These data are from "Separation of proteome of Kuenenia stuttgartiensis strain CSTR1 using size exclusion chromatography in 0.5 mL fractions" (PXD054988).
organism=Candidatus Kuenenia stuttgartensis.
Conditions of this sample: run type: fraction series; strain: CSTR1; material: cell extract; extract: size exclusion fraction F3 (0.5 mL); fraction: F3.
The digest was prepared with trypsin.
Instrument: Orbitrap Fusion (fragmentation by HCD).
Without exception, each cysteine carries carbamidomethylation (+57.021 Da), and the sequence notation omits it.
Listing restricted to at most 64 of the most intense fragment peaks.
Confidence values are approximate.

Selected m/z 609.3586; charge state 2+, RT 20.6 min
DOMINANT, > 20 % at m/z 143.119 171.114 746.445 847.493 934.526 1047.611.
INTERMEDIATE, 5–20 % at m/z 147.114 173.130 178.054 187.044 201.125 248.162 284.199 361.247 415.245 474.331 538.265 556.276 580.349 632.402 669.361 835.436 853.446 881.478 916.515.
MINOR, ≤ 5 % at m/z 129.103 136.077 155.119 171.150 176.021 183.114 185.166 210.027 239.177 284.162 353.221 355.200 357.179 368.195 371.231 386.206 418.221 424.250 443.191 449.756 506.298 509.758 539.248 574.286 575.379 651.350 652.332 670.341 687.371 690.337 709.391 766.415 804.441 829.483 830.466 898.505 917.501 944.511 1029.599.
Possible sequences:
1. AVISTNGTLITK | very high
Mods: none
Bond coverage: 10 of 11
Organism: Kuenenia stuttgartiensis
Residues the ladder does not order: A1-V2
Annotated peaks: 147.11 [y_1 +K], 248.16 [y_2 +T], 361.25 [y_3 +I], 474.33 [y_4 +L], 575.38 [y_5 +T], 632.40 [y_6 +G], 746.45 [y_7 +N], 847.49 [y_8 +T], 424.25 [y_8^2+], 934.53 [y_9 +S], 1047.61 [y_10 +I], 171.11 [b_2 +AV], 284.20 [b_3 +I], 371.23 [b_4 +S], 129.10 [y_1-H2O], 829.48 [y_8-H2O], 830.47 [y_8-NH3], 415.25 [y_8-H2O^2+], 916.52 [y_9-H2O], 917.50 [y_9-NH3], 1029.60 [y_10-H2O], 353.22 [b_4-H2O], 143.12 [a_2], 173.13 [int IS-CO], 183.11 [int IS-H2O], 201.13 [int IS], 386.21 [int NGTL]